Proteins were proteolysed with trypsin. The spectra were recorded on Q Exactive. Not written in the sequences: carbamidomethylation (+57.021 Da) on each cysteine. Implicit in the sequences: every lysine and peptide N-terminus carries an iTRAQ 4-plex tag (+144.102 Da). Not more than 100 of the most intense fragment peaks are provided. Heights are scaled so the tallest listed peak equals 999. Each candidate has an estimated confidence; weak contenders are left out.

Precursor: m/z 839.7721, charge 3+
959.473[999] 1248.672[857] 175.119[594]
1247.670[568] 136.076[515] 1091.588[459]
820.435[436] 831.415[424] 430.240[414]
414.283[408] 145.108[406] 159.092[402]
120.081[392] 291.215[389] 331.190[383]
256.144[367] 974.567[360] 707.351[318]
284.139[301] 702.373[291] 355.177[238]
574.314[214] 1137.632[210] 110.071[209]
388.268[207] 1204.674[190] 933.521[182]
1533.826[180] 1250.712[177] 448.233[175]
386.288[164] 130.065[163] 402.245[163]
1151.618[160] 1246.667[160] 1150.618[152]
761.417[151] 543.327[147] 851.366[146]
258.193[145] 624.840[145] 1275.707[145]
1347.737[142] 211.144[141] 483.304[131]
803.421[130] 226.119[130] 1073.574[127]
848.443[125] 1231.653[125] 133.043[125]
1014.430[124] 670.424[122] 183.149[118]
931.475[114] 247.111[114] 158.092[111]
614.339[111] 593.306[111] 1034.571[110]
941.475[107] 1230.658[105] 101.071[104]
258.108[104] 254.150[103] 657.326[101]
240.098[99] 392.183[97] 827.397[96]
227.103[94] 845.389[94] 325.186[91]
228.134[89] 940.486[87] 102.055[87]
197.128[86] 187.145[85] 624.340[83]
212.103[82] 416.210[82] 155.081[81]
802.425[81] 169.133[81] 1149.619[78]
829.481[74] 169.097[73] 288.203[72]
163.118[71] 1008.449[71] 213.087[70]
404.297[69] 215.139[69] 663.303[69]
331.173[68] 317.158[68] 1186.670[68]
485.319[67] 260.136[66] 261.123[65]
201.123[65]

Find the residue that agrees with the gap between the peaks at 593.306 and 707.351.
For a gap of 114.045, the match is asparagine (N), with residue mass 114.043.

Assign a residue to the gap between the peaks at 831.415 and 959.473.
Gap 128.058: glutamine (Q), residue mass 128.059.

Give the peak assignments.
101.07: Q immonium
102.06: E immonium
133.04: C(cam) immonium
145.11: intact tag
158.09: y1-NH3
159.09: W immonium
175.12: y1
258.19: b1
288.20: y2
355.18: internal PWA
386.29: a3
414.28: b3
574.31: b4
593.31: y5
702.37: b5
707.35: y6
802.43: y7-H2O
803.42: a6
820.44: y7
831.42: b6
931.48: a7
933.52: y8
959.47: b7
1034.57: y9
1073.57: y10-H2O
1091.59: y10
1186.67: y11-H2O
1204.67: y11
1275.71: y12

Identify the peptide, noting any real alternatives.
LGVCQEQPWALGTILNSSMLR (99%)

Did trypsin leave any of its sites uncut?
Count: 0.

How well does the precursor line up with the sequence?
The expected m/z is 839.7740, making the error -2.2 ppm.

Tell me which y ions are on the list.
y1, y2, y5, y6, y7, y8, y9, y10, y11 and y12.